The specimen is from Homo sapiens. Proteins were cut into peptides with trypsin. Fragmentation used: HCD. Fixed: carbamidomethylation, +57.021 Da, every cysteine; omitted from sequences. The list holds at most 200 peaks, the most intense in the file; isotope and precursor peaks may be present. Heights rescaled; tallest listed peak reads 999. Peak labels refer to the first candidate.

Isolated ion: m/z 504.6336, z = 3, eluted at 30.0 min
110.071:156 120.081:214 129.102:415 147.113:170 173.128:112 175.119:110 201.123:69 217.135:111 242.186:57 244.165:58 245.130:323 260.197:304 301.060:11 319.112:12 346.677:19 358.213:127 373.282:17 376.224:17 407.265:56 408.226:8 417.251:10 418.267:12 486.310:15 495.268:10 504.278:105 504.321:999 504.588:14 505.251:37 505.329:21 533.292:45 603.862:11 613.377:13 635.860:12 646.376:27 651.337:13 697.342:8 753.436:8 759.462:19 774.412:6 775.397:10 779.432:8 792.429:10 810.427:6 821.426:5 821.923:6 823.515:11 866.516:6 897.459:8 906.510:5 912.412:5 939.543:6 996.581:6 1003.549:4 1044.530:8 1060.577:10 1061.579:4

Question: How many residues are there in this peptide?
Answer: Number of residues: 14.

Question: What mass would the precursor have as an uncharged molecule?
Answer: The expression (m/z − 1.00728) × 3 evaluates to 1510.879 Da.

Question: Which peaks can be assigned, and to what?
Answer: 147.113 y1, 418.267 y4, 533.292 y5, 646.376 y6, 759.462 y7, 906.510 y8, 1003.549 y9, 1060.577 y10, 635.860 y12²⁺, 242.186 b2, 753.436 b7, 866.516 b8, 129.102 y1-H2O, 201.123 y4-NH3²⁺, 603.862 y12-CH4SO²⁺, 1061.579 y10 iso1

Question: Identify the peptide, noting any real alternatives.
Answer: IKPLGPM[+15.9949]LLN[+0.9840]GLTK
Certainty: 0.98